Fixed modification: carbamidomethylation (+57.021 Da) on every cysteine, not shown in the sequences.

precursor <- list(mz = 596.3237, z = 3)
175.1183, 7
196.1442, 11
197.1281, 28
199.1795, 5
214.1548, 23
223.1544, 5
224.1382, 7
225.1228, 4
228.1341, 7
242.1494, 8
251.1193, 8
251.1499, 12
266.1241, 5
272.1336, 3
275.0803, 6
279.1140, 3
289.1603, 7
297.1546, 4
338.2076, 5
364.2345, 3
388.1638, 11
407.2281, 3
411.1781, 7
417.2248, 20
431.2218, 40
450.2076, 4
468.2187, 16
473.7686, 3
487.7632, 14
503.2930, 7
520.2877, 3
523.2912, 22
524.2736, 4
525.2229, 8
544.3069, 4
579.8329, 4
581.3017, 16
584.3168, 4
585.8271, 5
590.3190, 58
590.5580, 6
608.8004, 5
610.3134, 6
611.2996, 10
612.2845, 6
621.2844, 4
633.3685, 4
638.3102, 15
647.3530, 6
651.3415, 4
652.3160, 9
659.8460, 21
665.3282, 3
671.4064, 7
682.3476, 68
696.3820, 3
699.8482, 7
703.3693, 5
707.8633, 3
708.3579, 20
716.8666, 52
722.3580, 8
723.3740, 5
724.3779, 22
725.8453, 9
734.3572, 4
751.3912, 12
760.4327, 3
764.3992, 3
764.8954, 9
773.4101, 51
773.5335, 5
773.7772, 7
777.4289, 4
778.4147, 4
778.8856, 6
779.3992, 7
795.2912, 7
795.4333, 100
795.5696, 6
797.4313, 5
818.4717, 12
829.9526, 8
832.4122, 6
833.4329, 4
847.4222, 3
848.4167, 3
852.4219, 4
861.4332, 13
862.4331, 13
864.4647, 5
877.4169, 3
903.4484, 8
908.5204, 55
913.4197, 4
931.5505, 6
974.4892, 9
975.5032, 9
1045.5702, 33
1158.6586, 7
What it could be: unidentified
Neutral mass: 1785.949 Da

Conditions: Biological source: Mus musculus. Sample conditions: material: tibialis anterior muscle (pooled); extract: diGly (K-ε-GG) ubiquitin remnant peptide enrichment. Enzymatic digestion was performed using trypsin. The fragmentation method was HCD, and the measurements were made on Orbitrap Fusion Lumos.